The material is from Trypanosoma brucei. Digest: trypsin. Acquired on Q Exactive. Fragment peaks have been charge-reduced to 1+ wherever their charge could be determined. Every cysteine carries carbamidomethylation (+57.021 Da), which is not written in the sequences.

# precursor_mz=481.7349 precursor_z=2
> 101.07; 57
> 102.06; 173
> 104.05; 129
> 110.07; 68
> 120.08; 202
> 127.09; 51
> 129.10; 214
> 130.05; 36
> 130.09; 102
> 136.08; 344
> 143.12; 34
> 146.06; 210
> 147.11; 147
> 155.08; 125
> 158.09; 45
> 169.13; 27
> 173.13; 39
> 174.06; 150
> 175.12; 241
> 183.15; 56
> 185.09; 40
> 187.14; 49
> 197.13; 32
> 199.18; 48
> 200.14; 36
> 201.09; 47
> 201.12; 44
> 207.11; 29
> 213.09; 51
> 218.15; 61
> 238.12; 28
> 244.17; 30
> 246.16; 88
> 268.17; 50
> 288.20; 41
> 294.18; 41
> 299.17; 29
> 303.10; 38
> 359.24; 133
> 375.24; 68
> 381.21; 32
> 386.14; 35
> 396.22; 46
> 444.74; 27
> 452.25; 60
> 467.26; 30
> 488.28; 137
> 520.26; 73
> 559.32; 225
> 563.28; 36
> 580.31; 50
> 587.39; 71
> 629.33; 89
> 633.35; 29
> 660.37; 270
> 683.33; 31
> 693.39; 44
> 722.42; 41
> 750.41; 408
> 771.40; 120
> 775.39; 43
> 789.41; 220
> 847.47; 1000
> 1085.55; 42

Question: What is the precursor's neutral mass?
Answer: 961.455 Da, obtained as 2 × (m/z − 1.00728).

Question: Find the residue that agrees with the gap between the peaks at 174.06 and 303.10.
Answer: Gap of 129.04 observed, consistent with residue mass 129.04 for glutamate (E).

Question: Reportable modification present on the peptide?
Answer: Yes. Modification list: acetylation on the N-terminus.

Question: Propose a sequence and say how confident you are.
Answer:
#1 (+42.01)-METAELAR: 99%

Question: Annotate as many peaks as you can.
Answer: 175.12 (y1), 246.16 (y2), 359.24 (y3), 488.28 (y4), 559.32 (y5), 660.37 (y6), 789.41 (y7), 174.06 (b1), 303.10 (b2), 158.09 (y1-NH3), 771.40 (y7-H2O), 386.14 (b3-H2O), 146.06 (a1), 102.06 (Imm-E), 104.05 (Imm-M)

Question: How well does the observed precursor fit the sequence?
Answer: theoretical_mz=481.7342; error=+1.4 ppm.

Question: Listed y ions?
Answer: y1, y2, y3, y4, y5, y6 and y7.

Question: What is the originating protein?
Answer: Uncharacterized protein (Tb11.1380, Q4FKA8), residues 1 to 8.

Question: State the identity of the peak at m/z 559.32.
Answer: m/z 559.32 is due to y5, that is, the last 5 residues (AELAR), charge 1+.